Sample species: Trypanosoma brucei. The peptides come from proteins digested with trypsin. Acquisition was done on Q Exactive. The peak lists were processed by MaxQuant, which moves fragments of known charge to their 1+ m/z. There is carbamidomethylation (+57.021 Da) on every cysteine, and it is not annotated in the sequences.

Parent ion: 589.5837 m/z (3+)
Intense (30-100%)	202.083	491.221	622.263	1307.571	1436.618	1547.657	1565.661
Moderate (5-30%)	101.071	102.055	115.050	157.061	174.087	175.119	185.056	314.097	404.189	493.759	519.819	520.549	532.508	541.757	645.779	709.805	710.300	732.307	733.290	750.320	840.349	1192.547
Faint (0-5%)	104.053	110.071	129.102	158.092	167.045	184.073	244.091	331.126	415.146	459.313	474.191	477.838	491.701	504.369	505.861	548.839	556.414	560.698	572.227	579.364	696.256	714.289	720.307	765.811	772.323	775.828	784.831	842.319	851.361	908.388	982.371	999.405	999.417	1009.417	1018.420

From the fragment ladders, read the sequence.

The precursor's neutral mass is 1765.729 Da, given m/z 589.5837 and charge 3+.

y series, C-terminal end first, starting from the mass of water plus a proton (19.018):
y1 175.119: +156.101 = R
y3 404.189: +229.070 = a gap that fits D + N (order open)
y4 491.221: +87.032 = S
y5 622.263: +131.042 = M
y6 750.320: +128.057 = Q
y7 851.361: +101.041 = T
y8 908.388: +57.027 = G
y10 1192.547: +284.159 = a gap that fits Q + R (order open)
y11 1307.571: +115.024 = D
y12 1436.618: +129.047 = E
y13 1565.661: +129.043 = E
Remainder from the last y ion to MH+: 201.08 = a gap that fits N + S (order open)

Take a proton (1.007) as the start and read the b series from the N-terminus:
b2 202.083: +201.076 = a gap that fits N + S (order open)
b3 331.126: +129.043 = E

Result: [201.076]EED[284.159]GTQMS[229.070]R, incomplete where a mass is shown.

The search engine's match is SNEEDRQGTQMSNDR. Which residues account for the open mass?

- SN: calculated 201.075, observed 201.076
- RQ: calculated 284.160, observed 284.159
- ND: calculated 229.070, observed 229.070
Its calculated mass is 1765.729 Da, and the precursor gives 1765.729.

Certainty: 99%
Explained peaks: 1565.66 = y13, 1436.62 = y12, 622.26 = y5, 1307.57 = y11, 1547.66 = y13-H2O, 491.22 = y4, 202.08 = b2, 175.12 = y1, 1192.55 = y10, 185.06 = b2-NH3, 750.32 = y6, 733.29 = y6-NH3, 101.07 = immonium Q, 710.30 = y12-NH3²⁺, 732.31 = y6-H2O, 314.10 = b3-NH3, 709.81 = y12-H2O²⁺, 102.06 = immonium E, 840.35 = y14²⁺, 174.09 = a2, 645.78 = y11-NH3²⁺, 404.19 = y3, 908.39 = y8, 474.19 = y4-NH3, 851.36 = y7, 999.42 = b9-H2O, 104.05 = immonium M, 184.07 = b2-H2O, 331.13 = b3, 158.09 = y1-NH3, 244.09 = int. NE